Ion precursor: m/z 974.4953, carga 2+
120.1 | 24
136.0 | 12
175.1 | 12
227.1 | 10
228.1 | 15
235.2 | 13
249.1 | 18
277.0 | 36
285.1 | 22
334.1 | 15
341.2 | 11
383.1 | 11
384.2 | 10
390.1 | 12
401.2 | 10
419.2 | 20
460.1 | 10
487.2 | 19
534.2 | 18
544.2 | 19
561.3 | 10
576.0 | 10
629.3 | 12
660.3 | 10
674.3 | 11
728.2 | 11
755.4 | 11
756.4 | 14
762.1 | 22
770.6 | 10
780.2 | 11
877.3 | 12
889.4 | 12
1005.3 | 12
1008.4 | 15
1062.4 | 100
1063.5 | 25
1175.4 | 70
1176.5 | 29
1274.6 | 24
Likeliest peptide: FELNGLVIGQDEVDIMR
Confidence in the match: 99%
Mods: none; Formula: C85H138N22O28S; Monoisotopic mass: 1946.9772 Da; Error: -0.6 ppm; Share of listed intensity explained: 66%; Bonds covered: 11 of 16; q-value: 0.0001; Species: Drosophila melanogaster
Marked peaks: 175.1 is y1 | 249.1 is a2 | 277.0 is b2 | 390.1 is b3 | 401.2 is y3-H2O | 419.2 is y3 | 487.2 is b4-NH3 | 534.2 is y4 | 544.2 is b5-NH3 | 674.3 is b6 | 755.4 is b7-H2O | 756.4 is b7-NH3 | 762.1 is y6 | 877.3 is y7 | 1005.3 is y8 | 1062.4 is y9 | 1063.5 is y9 isotope | 1175.4 is y10 | 1176.5 is y10 isotope | 1274.6 is y11

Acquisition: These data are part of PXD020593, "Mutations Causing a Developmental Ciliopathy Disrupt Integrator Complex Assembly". Species listed for the study: Drosophila melanogaster and Homo sapiens. Experimental condition: strain: S2. Enzyme: trypsin. Instrument for these spectra: Orbitrap Fusion. Low-resolution MS/MS; allow 0.5 m/z on fragment masses.